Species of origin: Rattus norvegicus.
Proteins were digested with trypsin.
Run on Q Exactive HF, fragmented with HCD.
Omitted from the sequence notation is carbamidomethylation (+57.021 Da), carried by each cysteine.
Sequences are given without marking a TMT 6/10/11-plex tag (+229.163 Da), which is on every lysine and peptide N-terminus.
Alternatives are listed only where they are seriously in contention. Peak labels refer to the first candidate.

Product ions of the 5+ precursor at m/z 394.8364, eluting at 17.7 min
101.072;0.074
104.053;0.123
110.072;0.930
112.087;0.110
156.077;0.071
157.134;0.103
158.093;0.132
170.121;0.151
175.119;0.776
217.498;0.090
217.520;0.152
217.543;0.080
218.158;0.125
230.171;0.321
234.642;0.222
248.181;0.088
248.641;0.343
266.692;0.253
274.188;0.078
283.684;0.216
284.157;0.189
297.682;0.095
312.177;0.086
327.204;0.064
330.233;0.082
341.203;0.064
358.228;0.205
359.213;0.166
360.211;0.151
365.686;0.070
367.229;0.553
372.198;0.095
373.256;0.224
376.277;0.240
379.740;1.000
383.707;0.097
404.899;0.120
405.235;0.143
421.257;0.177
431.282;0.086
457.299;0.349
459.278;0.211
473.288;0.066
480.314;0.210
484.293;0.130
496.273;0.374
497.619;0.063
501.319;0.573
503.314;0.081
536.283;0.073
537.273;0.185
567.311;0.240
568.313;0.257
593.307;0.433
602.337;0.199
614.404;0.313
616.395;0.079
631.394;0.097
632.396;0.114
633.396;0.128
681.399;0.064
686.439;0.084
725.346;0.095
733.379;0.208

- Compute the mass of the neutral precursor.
  With 1.00728 as the proton mass, (m/z − 1.00728) × 5 = 1969.146 Da.

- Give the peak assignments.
  - 104.053: Imm-M
- 110.072: Imm-H
- 112.087: Imm-R-NH3
- 158.093: y1-NH3
- 175.119: y1
- 230.171: whole tag
- 266.692: y2(2+)
- 367.229: b1
- 379.740: y4(2+)
- 404.899: b6(3+)
- 405.235: b6(3+)+i
- 480.314: b2
- 497.619: y8(3+)
- 602.337: int(EKD)
- 733.379: int(MEKD)

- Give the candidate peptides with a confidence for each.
  HLMEKDPEKR (strong)